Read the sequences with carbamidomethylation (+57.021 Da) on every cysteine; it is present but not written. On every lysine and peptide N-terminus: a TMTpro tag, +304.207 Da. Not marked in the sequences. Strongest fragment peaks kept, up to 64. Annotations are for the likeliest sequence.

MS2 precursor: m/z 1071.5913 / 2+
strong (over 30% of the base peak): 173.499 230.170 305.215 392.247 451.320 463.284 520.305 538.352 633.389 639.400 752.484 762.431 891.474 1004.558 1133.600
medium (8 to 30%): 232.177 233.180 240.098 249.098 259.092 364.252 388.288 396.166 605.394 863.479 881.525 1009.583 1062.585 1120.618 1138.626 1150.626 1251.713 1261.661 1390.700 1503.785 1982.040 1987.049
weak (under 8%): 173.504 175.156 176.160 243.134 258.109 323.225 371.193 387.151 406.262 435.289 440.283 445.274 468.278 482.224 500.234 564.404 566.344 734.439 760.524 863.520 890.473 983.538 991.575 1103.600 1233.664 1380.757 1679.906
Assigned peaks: y1 = 451.320, y2 = 538.352, y3 = 639.400, y4 = 752.484, y5 = 881.525, y6 = 1009.583, y7 = 1138.626, y8 = 1251.713, y9 = 1380.757, y12 = 1679.906, b1 = 392.247, b2 = 463.284, b3 = 520.305, b4 = 633.389, b5 = 762.431, b6 = 891.474, b7 = 1004.558, b8 = 1133.600, b9 = 1261.661, b10 = 1390.700, b11 = 1503.785, y5-H2O = 863.520, y6-H2O = 991.575, y7-H2O = 1120.618, b2-H2O = 445.274, a1 = 364.252, a2 = 435.289, a4 = 605.394, a5 = 734.439, a6 = 863.479, a9 = 1233.664, prec-H2O++ = 1062.585, int(EQ-H2O) = 240.098, int(LE) = 243.134, int(EQ) = 258.109, int(EE) = 259.092, int(IEQ) = 371.193, int(EQE) = 387.151, int(EIEQ) = 500.234, tag ion = 305.215
Proposed sequence: SAGLEEIEQELTSK (confidence 0.99)
Mods: only the fixed ones; Elemental formula: C80[13C]14H158N18[15N]4O33; Monoisotopic mass: 2141.1713 Da; Precursor mass error: -1.5 ppm; Bond coverage: 13 of 13; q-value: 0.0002; Observed mass: 2141.168 Da; Order not fixed by the main ion series: none

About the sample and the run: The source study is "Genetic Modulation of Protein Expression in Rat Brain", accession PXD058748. The sample originates from Rattus norvegicus. Sample details: material: whole brain. Digested with trypsin. Data were collected with HCD fragmentation on Orbitrap Fusion.